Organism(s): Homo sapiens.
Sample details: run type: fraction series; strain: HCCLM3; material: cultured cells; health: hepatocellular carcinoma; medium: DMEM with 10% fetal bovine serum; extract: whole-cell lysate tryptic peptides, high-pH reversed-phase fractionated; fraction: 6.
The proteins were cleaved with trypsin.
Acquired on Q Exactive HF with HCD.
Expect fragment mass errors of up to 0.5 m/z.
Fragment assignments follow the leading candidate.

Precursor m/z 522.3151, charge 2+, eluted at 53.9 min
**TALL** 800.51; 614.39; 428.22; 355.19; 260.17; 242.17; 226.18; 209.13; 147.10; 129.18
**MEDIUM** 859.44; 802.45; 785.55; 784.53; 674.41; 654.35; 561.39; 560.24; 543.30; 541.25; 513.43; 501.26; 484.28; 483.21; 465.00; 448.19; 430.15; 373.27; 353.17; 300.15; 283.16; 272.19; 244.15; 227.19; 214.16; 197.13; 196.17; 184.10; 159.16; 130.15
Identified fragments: 147.10 y1, 260.17 y2, 373.27 y3, 501.26 y4, 614.39 y5, 800.51 y6, 465.00 y7++, 244.15 b2, 430.15 b3, 543.30 b4, 784.53 b6, 129.18 y1-H2O, 242.17 y2-H2O, 355.19 y3-H2O, 484.28 y4-NH3, 226.18 b2-H2O, 654.35 b5-NH3, 513.43 parent-H2O++, 159.16 imm(W)
Proposed sequence: DKWIQLLK
Probability: 99%
Elemental formula: C50H82N12O12; Theoretical neutral mass: 1042.6175 Da; Matched intensity: 62%; Backbone bonds with an ion: 7 of 7; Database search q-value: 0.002; Source protein: 1,4-alpha-glucan-branching enzyme (GBE1, Q04446); Measured neutral mass: 1042.616 Da; Specificity: one end was not made by the enzyme; Stretches of unproven order: none